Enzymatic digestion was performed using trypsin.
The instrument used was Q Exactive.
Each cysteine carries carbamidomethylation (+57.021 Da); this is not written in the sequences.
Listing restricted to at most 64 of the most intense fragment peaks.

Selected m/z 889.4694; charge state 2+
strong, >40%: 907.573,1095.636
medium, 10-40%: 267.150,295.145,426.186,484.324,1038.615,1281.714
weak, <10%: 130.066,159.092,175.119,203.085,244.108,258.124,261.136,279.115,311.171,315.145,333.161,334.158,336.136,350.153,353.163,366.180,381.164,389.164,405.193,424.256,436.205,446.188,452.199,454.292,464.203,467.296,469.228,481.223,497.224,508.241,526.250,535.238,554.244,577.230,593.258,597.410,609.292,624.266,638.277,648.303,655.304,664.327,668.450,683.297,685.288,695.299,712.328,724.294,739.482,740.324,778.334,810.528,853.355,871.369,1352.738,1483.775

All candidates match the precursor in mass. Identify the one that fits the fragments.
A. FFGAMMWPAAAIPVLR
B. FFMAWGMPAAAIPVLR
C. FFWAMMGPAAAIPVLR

Candidate B, FFMAWGMPAAAIPVLR.

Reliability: secure
Interpreted peaks:
159.092	imm. W
175.119	y1+
203.085	int(MA)
244.108	int(WG)
258.124	int(AW)
267.150	a2+
279.115	int(FM)
295.145	b2+
311.171	int(PAAA)
315.145	int(AWG)
350.153	int(FMA)
389.164	int(MAW)
424.256	int(PAAAI)
426.186	b3+
446.188	int(MAWG)
454.292	y9++
467.296	y4-NH3+
469.228	a4+
484.324	y4+
497.224	b4+
597.410	y5+
655.304	a5+
668.450	y6+
683.297	b5+
712.328	a6+
739.482	y7+
740.324	b6+
810.528	y8+
853.355	b7-H2O+
871.369	b7+
907.573	y9+
1038.615	y10+
1095.636	y11+
1281.714	y12+
1352.738	y13+